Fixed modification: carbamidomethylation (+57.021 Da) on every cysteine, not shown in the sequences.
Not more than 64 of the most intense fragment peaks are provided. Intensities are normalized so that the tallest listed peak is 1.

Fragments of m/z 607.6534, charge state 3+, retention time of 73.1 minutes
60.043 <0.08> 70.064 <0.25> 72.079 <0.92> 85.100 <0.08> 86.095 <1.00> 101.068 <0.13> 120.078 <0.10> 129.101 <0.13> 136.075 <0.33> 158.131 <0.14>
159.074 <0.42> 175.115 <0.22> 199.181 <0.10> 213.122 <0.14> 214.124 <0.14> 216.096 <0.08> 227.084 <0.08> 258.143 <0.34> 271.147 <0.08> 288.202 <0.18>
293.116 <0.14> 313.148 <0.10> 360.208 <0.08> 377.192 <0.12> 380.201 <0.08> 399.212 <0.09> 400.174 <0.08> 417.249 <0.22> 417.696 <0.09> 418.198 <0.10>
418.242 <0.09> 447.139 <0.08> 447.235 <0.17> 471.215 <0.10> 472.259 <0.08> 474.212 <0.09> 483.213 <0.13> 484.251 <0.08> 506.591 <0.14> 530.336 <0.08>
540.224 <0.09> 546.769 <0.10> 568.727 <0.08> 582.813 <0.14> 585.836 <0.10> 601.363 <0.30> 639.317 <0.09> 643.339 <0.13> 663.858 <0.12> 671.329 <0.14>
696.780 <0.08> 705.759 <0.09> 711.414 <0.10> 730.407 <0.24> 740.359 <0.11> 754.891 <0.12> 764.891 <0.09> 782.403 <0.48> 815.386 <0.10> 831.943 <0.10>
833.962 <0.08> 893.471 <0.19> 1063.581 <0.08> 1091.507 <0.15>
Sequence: SAVPSGASTGIYEALELR
Confidence: confident, 99%
Other candidates: none
PTMs: none | Error: +3.7 ppm | Matched intensity: 58% | From protein: phosphopyruvate hydratase (L484_004312, W9SEQ1) | Residues: 96-113
Assignments: 86.095 -> immonium L/I; 72.079 -> immonium V; 782.403 -> y15^2; 159.074 -> b2; 258.143 -> b3; 136.075 -> immonium Y; 601.363 -> y5; 70.064 -> immonium P; 730.407 -> y6; 417.249 -> y3; 893.471 -> y7; 288.202 -> y2; 447.235 -> y7^2; 582.813 -> y10^2; 740.359 -> b9-H2O; 815.386 -> b10; 313.148 -> int(PSGA); 831.943 -> y16^2; 639.317 -> b8-H2O; 60.043 -> a1; 530.336 -> y4; 216.096 -> int(SGA); 1063.581 -> y9

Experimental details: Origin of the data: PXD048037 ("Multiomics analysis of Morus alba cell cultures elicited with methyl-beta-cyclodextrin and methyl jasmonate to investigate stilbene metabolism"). Derived from Morus alba. Sample conditions: material: suspension culture cells; extract: total protein, phenol extraction, tryptic digest; treatment: control (unelicited); time: 24 h. Protease for the digest: trypsin. Precursors were fragmented using CID; instrument: 6550 iFunnel Q-TOF LC/MS.